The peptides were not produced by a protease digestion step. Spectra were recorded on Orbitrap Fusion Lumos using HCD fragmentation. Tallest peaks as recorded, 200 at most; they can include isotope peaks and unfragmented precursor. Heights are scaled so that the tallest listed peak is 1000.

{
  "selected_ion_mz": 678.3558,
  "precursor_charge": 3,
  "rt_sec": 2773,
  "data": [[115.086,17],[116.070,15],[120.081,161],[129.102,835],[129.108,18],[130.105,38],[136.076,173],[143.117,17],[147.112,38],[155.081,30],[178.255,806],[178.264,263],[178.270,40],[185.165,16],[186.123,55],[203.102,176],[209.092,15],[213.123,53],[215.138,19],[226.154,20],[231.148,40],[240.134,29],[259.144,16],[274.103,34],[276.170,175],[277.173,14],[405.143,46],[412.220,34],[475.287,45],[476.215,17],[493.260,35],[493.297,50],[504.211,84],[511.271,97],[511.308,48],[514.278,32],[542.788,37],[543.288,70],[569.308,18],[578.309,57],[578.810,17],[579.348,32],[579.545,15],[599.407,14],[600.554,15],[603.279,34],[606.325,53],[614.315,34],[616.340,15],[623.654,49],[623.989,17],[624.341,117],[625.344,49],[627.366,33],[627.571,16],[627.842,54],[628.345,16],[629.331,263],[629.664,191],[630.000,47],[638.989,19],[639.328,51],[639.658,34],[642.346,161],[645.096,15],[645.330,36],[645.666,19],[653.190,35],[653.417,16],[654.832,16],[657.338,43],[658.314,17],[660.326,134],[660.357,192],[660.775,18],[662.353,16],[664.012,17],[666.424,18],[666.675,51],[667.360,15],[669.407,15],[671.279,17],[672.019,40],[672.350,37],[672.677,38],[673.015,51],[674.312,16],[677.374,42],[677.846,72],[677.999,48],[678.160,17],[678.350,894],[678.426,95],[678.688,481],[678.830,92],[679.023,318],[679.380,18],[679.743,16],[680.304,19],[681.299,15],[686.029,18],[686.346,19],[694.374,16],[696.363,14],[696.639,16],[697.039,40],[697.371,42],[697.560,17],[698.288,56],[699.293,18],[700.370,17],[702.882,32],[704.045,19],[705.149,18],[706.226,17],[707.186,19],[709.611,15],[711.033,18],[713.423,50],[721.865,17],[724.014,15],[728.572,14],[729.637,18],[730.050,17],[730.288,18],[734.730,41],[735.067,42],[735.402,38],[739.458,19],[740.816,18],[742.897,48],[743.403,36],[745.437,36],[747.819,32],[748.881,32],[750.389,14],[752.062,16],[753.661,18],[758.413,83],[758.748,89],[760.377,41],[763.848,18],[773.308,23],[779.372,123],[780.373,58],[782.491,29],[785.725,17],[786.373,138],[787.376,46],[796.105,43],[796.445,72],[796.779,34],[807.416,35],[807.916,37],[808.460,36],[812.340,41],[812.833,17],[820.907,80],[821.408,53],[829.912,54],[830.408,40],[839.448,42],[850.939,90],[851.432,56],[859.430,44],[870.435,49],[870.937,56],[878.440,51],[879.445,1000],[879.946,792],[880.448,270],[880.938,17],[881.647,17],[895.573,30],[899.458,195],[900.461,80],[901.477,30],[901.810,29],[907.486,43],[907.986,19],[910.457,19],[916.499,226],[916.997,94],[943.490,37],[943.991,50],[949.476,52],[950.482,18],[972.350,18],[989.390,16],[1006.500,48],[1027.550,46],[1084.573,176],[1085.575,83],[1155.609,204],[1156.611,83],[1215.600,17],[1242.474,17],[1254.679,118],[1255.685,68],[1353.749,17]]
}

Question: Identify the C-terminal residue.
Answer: V, that is, valine.

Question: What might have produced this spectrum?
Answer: FKGSEMVVAGKLQDRGPDV (99%)

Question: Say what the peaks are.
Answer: 543.29: y5, 658.31: y6 +D, 786.37: y7 +Q, 899.46: y8 +L, 1027.55: y9 +K, 514.28: y9^2, 1084.57: y10 +G, 542.79: y10^2, 1155.61: y11 +A, 578.31: y11^2, 1254.68: y12 +V, 627.84: y12^2, 1353.75: y13 +V, 742.90: y14^2 +M, 807.42: y15^2 +E, 850.94: y16^2 +S, 879.45: y17^2 +G, 943.49: y18^2 +K, 629.33: y18^3, 276.17: b2 +FK, 680.30: b6, 779.37: b7 +V, 878.44: b8 +V, 949.48: b9 +A, 1006.50: b10 +G, 624.34: b12^2 +KL, 569.31: y11-H2O^2, 870.44: y17-H2O^2, 259.14: b2-NH3, 678.35: prec^3, 274.10: internal-GSE, 405.14: internal-GSEM, 120.08: imm F, 277.17: b2 isotope, 578.81: y11^2 isotope, 628.35: y12^2 isotope, 629.66: y18^3 isotope, 630.00: y18^3 2nd isotope, 678.69: prec^3 isotope, 679.02: prec^3 2nd isotope, 743.40: y14^2 isotope, 780.37: b7 isotope, 787.38: y7 isotope, 807.92: y15^2 isotope, 870.94: y17-H2O^2 isotope, 879.95: y17^2 isotope, 880.45: y17^2 2nd isotope, 900.46: y8 isotope, 943.99: y18^2 isotope, 950.48: b9 isotope, 1085.58: y10 isotope, 1156.61: y11 isotope, 1255.69: y12 isotope